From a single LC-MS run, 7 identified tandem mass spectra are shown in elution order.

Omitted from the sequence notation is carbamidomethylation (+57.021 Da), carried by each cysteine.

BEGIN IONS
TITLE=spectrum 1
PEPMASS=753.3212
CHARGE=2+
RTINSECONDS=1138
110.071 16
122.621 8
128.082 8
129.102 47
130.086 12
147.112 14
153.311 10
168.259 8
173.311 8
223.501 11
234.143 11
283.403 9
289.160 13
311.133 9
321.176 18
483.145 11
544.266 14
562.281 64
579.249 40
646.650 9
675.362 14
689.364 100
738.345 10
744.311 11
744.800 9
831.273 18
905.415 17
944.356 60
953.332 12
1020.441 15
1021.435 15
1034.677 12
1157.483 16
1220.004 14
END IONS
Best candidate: SSSSHDDDLPGSSSK (very strong, 99%)
Formula: C58H92N18O29
Calculated monoisotopic mass: 1504.6278 Da
Error: +0.1 ppm
Fragment annotation: y6 562.281, b9 944.356, y1-H2O 129.102, y11²⁺ 579.249, b8 831.273, y3 321.176, y9 905.415, immonium H 110.071, y10 M+1 1021.435, y10 1020.441, y7 675.362, y1 147.112, y6-H2O 544.266, y1-NH3 130.086, int. HDDD 483.145, y2 234.143, prec-H2O²⁺ 744.311, prec-NH3²⁺ 744.800

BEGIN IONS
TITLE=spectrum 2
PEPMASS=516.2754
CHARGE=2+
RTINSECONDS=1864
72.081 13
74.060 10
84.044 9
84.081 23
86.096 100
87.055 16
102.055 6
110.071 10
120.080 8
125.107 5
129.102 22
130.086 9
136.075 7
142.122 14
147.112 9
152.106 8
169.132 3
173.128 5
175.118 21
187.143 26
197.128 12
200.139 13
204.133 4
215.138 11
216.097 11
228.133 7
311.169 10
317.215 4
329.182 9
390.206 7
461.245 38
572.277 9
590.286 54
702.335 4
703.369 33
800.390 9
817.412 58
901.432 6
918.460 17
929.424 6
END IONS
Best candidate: LTNLEANTR (very strong, 99%)
Formula: C42H74N14O16
Calculated monoisotopic mass: 1030.5407 Da
Error: -4.3 ppm
Fragment annotation: immonium L/I 86.096, y7 817.412, y5 590.286, y4 461.245, y6 703.369, a2 187.143, y1 175.118, y8 918.460, immonium N 87.055, int. NL-CO 200.139, b2-H2O 197.128, int. TN 216.097, b2 215.138, immonium T 74.060, b3-H2O 311.169, immonium E-H2O 84.044, y7-NH3 800.390, y5-H2O 572.277, b3 329.182, y3 390.206, int. NL 228.133, y8-NH3 901.432, immonium E 102.055

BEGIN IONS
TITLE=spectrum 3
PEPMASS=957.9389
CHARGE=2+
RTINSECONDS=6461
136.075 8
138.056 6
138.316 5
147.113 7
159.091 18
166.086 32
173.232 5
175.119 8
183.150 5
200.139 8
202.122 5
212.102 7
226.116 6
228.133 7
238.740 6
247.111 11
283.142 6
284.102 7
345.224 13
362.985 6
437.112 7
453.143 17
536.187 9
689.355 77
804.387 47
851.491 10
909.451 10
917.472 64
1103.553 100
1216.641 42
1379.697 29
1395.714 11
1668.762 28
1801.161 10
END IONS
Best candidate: VM[Oxidation]CEYLWIDGTGEGIR (very strong, 99%)
Formula: C83H127N21O27S2
Calculated monoisotopic mass: 1913.8652 Da
Error: -1.0 ppm
Fragment annotation: y10 1103.553, y7 689.355, y9 917.472, y8 804.387, y11 1216.641, y12 1379.697, y14 1668.762, immonium W 159.091, int. CEY 453.143, y3 345.224, b2 247.111, b4 536.187, y1 175.119, immonium Y 136.075

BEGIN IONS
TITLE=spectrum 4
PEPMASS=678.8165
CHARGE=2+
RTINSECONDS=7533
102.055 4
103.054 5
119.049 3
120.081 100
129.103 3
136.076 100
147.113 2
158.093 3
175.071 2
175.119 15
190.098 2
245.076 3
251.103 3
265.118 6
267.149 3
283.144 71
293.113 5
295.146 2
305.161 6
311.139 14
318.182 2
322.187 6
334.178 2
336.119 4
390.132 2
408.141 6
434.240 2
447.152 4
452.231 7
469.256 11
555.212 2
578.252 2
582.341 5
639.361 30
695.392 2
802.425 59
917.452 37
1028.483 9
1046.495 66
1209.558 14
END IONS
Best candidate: FYEDYGLFFR (very strong, 99%)
Formula: C68H85N13O17
Calculated monoisotopic mass: 1355.6186 Da
Error: -0.1 ppm
Fragment annotation: immonium F 120.081, immonium Y 136.076, a2 283.144, y8 1046.495, y6 802.425, y7 917.452, y5 639.361, y1 175.119, y9 1209.558, b2 311.139, y3 469.256, y8-H2O 1028.483, y3-NH3 452.231, int. YED 408.141, int. YE-CO 265.118, y2-NH3 305.161, y2 322.187, int. YE 293.113, y4 582.341, int. DYG 336.119, immonium E 102.055, int. FF-CO 267.149, y1-NH3 158.093, int. ED 245.076, int. YGL 334.178, int. GLF 318.182, int. YED-H2O 390.132, int. FF 295.146, b4 555.212

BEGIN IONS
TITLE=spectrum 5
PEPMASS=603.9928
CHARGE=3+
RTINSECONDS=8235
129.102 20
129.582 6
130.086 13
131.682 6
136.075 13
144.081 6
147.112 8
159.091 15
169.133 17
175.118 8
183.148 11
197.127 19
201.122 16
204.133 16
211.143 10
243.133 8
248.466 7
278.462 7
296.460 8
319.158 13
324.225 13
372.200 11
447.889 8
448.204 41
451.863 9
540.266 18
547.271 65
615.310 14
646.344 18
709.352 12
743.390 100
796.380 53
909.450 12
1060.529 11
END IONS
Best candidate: LSVWEPLLEPVVEDGK (very strong, 99%)
Formula: C84H132N18O26
Calculated monoisotopic mass: 1808.9560 Da
Error: +0.3 ppm
Fragment annotation: y7 743.390, y5 547.271, y4 448.204, y1-H2O 129.102, int. PV 197.127, int. PVVED 540.266, y6 646.344, int. PV-CO 169.133, y2 204.133, b2 201.122, immonium W 159.091, b5 615.310, int. PLL 324.225, y1-NH3 130.086, y3 319.158, y7²⁺ 372.200, int. PL-CO 183.148, int. PL 211.143, int. LE 243.133, y1 147.112

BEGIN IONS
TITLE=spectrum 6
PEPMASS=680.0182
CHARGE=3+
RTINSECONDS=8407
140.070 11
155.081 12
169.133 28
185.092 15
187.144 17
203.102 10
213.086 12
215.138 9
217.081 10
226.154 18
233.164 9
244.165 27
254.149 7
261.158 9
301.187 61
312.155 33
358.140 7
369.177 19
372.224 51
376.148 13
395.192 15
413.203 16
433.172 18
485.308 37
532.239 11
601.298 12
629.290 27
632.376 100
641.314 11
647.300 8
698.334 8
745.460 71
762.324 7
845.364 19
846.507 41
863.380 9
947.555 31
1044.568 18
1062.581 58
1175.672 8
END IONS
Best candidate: ETYGPVDTLDTTLFLAGPK (very strong, 99%)
Formula: C93H144N20O31
Calculated monoisotopic mass: 2037.0306 Da
Error: +1.0 ppm
Fragment annotation: y6 632.376, y7 745.460, y3 301.187, y10 1062.581, y4 372.224, y8 846.507, y5 485.308, int. PVD 312.155, y9 947.555, y2 244.165, b6-H2O 629.290, int. GPVD 369.177, b8-H2O 845.364, b4-H2O 433.172, y2-H2O 226.154, y10-H2O 1044.568, int. TL-CO 187.144, int. PVDT 413.203, b3-H2O 376.148, int. GP 155.081, b2-H2O 213.086, int. PVDTLD 641.314, a2 203.102, int. DT 217.081, int. TL 215.138, int. LF-CO 233.164, int. LF 261.158, b8 863.380, y11 1175.672, b6 647.300, int. GPV 254.149, b7 762.324

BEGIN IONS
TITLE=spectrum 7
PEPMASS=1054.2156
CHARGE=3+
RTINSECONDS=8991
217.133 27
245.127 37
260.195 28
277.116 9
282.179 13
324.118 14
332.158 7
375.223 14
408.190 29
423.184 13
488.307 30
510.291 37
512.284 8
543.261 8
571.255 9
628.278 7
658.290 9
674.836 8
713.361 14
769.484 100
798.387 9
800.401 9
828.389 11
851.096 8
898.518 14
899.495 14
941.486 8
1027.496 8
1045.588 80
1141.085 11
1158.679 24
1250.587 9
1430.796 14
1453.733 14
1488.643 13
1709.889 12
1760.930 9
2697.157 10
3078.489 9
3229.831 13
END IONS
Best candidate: ISPFYYGLGIQNVYDNGTIFEPAILDIK (strong, 90%)
Formula: C150H222N32O43
Calculated monoisotopic mass: 3159.6169 Da
Error: +2.6 ppm
Fragment annotation: y7 769.484, y9 1045.588, int. PAILD 510.291, int. PF 245.127, y4 488.307, int. PFY 408.190, y2 260.195, int. PF-CO 217.133, y10 1158.679, y13 1430.796, y8 898.518, y3 375.223, int. PAI 282.179, b7 828.389, int. PFYY 571.255, int. FE 277.116, a7 800.401, b8 941.486, int. PFYYG 628.278, int. SPF 332.158

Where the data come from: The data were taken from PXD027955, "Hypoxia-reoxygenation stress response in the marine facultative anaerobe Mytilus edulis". Organism: Mytilus edulis. Experimental condition: material: digestive gland mitochondria; extract: phosphoprotein enrichment; treatment: hypoxia-reoxygenation (10 min anoxia, 15 min reoxygenation). The proteins underwent trypsin digestion. Data acquired on Q Exactive.